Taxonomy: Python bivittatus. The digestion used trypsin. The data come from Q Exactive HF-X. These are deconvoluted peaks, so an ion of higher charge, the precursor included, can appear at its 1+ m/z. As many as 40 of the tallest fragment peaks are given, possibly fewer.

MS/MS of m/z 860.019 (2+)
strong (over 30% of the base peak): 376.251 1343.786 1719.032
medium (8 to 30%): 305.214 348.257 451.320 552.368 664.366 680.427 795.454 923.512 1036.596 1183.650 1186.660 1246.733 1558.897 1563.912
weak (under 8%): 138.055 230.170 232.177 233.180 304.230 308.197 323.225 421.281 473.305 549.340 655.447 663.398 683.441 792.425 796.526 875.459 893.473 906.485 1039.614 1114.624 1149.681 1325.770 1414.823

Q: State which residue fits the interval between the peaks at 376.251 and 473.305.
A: The residue matching the gap of 97.054 is proline (P), residue mass 97.053.

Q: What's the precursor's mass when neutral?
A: First m/z − 1.00728, then × 2: 1718.023 Da.

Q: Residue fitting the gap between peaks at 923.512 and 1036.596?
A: The residue mass of leucine or isoleucine (L/I) is 113.084, which matches the gap of 113.084.

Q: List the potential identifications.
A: [TMTpro]-APPILQDQTK[TMTpro]
Probability correct: 0.99

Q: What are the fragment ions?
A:
  305.214 tag ion
  308.197 int(PPI)
  348.257 a1
  376.251 b1
  421.281 int(PPIL)
  451.320 y1
  473.305 b2
  549.340 int(PPILQ)
  552.368 y2
  655.447 a4
  663.398 y3-NH3
  664.366 int(PPILQD)
  680.427 y3
  683.441 b4
  795.454 y4
  796.526 b5
  906.485 y5-NH3
  923.512 y5
  1036.596 y6
  1039.614 b7
  1149.681 y7
  1246.733 y8
  1325.770 y9-H2O
  1343.786 y9
  1719.032 parent

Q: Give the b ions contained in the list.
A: b1, b2, b4, b5 and b7.